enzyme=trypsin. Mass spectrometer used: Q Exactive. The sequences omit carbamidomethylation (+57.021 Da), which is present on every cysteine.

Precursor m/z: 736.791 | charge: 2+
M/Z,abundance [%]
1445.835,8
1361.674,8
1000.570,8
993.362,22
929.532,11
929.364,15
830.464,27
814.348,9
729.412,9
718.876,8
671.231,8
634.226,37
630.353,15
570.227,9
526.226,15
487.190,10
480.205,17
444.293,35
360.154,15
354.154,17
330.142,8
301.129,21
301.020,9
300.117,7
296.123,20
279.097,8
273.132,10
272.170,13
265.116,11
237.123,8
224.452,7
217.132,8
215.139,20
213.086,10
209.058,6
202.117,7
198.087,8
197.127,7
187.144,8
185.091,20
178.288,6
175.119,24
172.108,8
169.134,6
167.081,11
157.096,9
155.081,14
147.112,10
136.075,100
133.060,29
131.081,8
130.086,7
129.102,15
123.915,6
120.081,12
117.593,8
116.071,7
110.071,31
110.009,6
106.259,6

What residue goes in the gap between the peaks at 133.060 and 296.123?
The gap equals 163.063 and corresponds to tyrosine (Y), which has a residue mass of 163.063.

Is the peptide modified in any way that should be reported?
Yes. To be listed: oxidation on M5.

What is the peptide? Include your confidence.
HYADM(ox)PFDPSYN (99%)

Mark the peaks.
110.07 is Imm-H, 120.08 is Imm-F, 133.06 is y1, 136.08 is Imm-Y, 273.13 is a2, 279.10 is y2-NH3, 296.12 is y2, 300.12 is internal DPS, 301.13 is b2, 354.15 is b3-H2O, 360.15 is internal PFD, 480.21 is y4, 487.19 is b4, 570.23 is b5-CH4SO, 634.23 is b5, 814.35 is b7-CH4SO
Likely co-fragmented peptide: QAGTNAVTVADGVIR/2 at m/z 736.39, with 175.12 is y1, 444.29 is y4, 630.35 is y6, 830.46 is y8, 929.53 is y9, 1000.57 is y10